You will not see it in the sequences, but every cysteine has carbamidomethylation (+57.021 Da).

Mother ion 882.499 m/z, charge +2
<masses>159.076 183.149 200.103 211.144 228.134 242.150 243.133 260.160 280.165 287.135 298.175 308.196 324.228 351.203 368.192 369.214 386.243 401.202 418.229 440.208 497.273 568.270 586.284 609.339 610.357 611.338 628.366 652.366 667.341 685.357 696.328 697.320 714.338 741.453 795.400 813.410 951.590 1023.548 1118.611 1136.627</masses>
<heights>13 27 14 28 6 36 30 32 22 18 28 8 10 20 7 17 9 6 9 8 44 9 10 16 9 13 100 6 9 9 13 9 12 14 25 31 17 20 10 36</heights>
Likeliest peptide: VQGTVAEGAPIIPISAQL (confidence 90%)
Mods: none
Molecular formula: C79H134N20O25
Theoretical neutral mass: 1762.9829 Da
Bond coverage: 7 of 17
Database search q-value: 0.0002
Neutral mass: 1762.983 Da
Peaks accounted for: int. GT (159.08); int. PI-CO (183.15); int. AQ (200.10); int. PI (211.14); b2 (228.13); y2-H2O (242.15); y2-NH3 (243.13); y2 (260.16); int. PIS-H2O (280.17); int. QGT (287.14); int. PIS (298.18); int. PII (324.23); b4-H2O (368.19); int. PISA (369.21); y4-NH3 (401.20); y4 (418.23); int. PISAQ (497.27); y6-H2O (610.36); y6-NH3 (611.34); y6 (628.37); b7-H2O (667.34); b7 (685.36); y7 (741.45); b9-H2O (795.40); b9 (813.41); y9 (951.59); b11 (1023.55); b12-H2O (1118.61); b12 (1136.63)

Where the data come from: The biological material was derived from Homo sapiens. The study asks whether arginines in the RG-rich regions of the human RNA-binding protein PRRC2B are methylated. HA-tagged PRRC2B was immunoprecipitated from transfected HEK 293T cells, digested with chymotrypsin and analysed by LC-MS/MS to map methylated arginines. Proteolytic enzyme: chymotrypsin. Peptides were fragmented with HCD and the spectra were recorded on Q Exactive.